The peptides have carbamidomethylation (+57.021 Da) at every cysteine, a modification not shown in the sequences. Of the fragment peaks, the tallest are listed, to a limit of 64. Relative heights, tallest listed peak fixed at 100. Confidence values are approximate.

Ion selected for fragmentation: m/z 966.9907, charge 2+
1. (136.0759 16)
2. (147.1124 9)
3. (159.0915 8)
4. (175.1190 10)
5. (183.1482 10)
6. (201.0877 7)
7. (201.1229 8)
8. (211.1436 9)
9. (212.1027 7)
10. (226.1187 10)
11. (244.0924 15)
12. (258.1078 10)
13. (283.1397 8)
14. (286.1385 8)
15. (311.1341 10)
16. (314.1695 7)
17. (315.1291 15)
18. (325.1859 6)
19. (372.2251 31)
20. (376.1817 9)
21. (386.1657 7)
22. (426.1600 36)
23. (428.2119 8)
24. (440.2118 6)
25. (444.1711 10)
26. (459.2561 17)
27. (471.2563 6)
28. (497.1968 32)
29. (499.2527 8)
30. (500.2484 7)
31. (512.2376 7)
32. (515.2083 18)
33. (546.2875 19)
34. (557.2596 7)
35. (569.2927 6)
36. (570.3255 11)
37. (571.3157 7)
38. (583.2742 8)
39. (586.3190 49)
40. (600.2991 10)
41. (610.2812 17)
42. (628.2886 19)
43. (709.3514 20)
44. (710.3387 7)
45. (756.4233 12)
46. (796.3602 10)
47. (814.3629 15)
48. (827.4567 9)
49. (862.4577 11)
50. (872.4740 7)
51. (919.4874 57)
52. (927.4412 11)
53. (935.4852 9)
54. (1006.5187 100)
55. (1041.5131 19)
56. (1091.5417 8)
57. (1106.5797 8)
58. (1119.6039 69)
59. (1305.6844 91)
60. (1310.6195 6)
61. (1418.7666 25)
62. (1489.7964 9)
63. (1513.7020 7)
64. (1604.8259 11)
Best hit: EAGADALWLSPIYSSPQK (0.99)
Theoretical neutral mass: 1931.9629 Da; Precursor error: +2.0 ppm; Species: Nasonia vitripennis; Precursor neutral mass: 1931.967 Da; Residues the ladder does not order: E1-A2, P11-I12, P16-Q17
Matched peaks:
* 147.11 = y1
* 372.23 = y3
* 459.26 = y4
* 546.29 = y5
* 709.35 = y6
* 919.49 = y8
* 1006.52 = y9
* 1119.60 = y10
* 1305.68 = y11
* 1418.77 = y12
* 1489.80 = y13
* 1604.83 = y14
* 201.09 = b2
* 258.11 = b3
* 444.17 = b5
* 515.21 = b6
* 628.29 = b7
* 814.36 = b8
* 311.13 = b4-H2O
* 426.16 = b5-H2O
* 497.20 = b6-H2O
* 610.28 = b7-H2O
* 796.36 = b8-H2O
* 600.30 = a7
* 183.15 = int PI-CO
* 201.12 = int LS
* 211.14 = int PI
* 226.12 = int PQ
* 244.09 = int GAD
* 315.13 = int AGAD
* 136.08 = Imm-Y
* 159.09 = Imm-W

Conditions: Species sampled: Nasonia vitripennis. Proteolytic enzyme: trypsin. What were the spectra measured on? Q Exactive HF.